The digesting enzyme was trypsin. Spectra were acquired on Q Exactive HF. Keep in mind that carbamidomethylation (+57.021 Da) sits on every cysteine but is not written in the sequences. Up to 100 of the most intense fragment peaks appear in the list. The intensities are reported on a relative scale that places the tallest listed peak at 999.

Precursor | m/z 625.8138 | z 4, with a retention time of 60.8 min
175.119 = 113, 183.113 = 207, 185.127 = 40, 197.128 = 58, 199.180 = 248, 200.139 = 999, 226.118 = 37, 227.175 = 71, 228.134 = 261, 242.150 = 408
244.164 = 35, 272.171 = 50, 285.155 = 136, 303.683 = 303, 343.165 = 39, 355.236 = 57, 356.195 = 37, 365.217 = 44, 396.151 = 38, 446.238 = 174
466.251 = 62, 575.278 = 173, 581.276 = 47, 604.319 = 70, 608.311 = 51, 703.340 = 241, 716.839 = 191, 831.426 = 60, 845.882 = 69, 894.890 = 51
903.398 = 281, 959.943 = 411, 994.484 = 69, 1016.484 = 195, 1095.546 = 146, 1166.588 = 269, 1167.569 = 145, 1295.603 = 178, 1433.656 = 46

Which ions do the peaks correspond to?
y1+ +R	175.12
y2+ +P	272.17
y4+ +SS	446.24
y5+ +E	575.28
y6+ +Q	703.34
y7+ +K	831.43
y8+ +Y	994.48
y9+ +T	1095.55
y10+ +A	1166.59
y11+ +E	1295.60
y12++ +H	716.84
y14++ +EE	845.88
y15++ +D	903.40
y16++ +I	959.94
y17++ +I	1016.48
b2+ +NI	228.13
b3+ +G	285.16
b4+ +A	356.20
y6-H2O++	343.17
y15-NH3++	894.89
a2+	200.14
int. AI	185.13
int. II-CO	199.18
int. II	227.18
int. IGA	242.15
int. IGAI	355.24
int. EEH	396.15

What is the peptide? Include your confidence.
NIGAIIIDEEHEATYKQESSPR, near certain

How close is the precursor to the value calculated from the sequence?
Calculated m/z 625.8133 implies an error of +0.8 ppm.

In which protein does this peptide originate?
Replication restart protein PriA (priA, A0AAX1JZV9), residues 373 to 394.

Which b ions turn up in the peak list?
b2, b3 and b4.

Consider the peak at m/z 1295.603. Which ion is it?
The m/z 1295.603 peak is y11+, meaning the last 11 residues (EATYKQESSPR), charge 1+.